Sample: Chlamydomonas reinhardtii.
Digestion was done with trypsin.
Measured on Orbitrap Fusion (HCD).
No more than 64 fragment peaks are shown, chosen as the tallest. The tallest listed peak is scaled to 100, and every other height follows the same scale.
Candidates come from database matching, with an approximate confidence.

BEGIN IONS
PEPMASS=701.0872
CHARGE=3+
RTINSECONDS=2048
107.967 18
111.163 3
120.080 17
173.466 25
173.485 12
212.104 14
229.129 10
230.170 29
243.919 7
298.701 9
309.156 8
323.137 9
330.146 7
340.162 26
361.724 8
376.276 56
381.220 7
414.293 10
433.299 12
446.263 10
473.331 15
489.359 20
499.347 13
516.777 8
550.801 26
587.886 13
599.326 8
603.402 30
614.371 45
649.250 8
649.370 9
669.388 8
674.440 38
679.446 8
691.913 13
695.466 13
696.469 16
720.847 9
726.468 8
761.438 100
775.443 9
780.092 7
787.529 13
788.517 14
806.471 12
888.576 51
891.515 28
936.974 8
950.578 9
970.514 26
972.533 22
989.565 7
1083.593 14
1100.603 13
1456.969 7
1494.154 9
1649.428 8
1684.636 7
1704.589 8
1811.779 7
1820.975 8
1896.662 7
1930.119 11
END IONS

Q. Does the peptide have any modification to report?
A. Yes - a TMT 6/10/11-plex tag on the N-terminus and a TMT 6/10/11-plex tag on K15.

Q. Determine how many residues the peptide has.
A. Its length is 15 residues.

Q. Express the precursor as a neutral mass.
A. In daltons, 2100.240, from (m/z − 1.00728) × 3.

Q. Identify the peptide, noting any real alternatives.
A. [TMT6plex]-ALAEFPNQITLANLK[TMT6plex]
Estimated confidence: confident

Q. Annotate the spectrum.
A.
* 120.08 = immonium F
* 212.10 = PN internal
* 230.17 = tag ion
* 340.16 = PNQ internal
* 376.28 = y1
* 414.29 = b2
* 489.36 = y2
* 603.40 = y3
* 614.37 = b4
* 674.44 = y4
* 761.44 = b5
* 787.53 = y5
* 888.58 = y6
* 972.53 = b7
* 1100.60 = b8

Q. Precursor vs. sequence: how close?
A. theoretical_mz=701.0856; error=+2.3 ppm.